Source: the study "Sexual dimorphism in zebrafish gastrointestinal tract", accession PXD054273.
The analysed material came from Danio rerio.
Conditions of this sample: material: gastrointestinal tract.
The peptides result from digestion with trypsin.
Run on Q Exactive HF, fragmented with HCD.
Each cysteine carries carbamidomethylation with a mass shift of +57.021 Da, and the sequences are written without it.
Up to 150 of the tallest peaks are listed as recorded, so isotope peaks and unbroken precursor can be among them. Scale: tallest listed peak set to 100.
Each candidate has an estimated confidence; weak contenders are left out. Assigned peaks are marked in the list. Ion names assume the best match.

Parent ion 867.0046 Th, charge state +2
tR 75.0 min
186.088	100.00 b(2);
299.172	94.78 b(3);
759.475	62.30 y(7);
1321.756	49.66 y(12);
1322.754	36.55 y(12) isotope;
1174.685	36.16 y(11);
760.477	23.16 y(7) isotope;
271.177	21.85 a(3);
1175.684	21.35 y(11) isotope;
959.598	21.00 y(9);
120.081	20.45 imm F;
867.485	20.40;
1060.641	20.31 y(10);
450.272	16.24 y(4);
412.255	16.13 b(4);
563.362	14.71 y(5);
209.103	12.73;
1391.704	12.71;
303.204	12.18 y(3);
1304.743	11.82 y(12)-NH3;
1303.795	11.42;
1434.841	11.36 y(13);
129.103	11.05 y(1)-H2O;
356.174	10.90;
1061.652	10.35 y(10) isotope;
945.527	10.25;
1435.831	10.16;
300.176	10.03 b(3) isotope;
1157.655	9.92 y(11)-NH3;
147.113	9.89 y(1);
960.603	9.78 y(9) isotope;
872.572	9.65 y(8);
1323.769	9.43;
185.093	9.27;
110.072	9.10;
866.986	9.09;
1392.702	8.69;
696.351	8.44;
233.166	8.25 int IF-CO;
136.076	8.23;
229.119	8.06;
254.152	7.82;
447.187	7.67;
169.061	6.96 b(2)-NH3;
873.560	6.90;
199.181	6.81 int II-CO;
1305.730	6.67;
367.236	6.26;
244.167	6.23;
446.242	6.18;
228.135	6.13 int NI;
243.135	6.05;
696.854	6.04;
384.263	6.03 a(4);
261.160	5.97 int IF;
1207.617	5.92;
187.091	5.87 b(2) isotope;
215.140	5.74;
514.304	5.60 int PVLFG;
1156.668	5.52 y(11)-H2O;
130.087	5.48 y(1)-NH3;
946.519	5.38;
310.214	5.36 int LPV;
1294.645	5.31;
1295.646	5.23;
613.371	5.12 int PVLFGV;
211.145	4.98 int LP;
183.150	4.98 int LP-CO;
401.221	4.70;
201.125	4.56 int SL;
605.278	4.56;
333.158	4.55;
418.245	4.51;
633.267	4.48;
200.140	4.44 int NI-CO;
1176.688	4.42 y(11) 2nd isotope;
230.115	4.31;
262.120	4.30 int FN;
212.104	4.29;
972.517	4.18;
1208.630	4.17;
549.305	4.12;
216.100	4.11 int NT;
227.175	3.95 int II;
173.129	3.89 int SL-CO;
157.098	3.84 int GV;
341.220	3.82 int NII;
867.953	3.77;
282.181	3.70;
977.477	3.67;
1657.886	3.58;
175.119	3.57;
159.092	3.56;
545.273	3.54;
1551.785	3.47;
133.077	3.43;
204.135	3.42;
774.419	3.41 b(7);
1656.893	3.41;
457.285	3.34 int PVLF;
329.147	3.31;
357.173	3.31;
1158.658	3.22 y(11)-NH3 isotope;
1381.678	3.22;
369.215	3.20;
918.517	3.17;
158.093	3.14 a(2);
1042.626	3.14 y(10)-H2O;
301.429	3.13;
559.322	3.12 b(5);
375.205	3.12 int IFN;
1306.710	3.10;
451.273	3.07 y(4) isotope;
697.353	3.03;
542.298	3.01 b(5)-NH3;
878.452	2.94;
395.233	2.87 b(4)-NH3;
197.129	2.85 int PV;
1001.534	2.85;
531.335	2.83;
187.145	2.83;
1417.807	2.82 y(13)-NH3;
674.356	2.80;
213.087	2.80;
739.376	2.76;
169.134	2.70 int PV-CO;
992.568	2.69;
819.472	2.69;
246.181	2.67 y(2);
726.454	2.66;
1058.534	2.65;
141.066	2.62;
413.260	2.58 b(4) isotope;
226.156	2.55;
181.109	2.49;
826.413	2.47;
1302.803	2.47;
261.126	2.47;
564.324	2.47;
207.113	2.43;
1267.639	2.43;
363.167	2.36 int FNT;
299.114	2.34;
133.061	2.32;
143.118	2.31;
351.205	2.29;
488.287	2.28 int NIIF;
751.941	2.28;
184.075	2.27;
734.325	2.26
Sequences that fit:
* ANIIFNTSLPVLFGVK, confident
Mods: none
Molecular formula: C83H133N19O21
Calculated mass: 1731.9923 Da
Precursor mass error: +1.3 ppm
Bond coverage: 13 of 15
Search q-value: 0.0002
Organism: Danio rerio
Measured neutral mass: 1731.995 Da
Residues the ladder does not order: A1-N2, P10-V11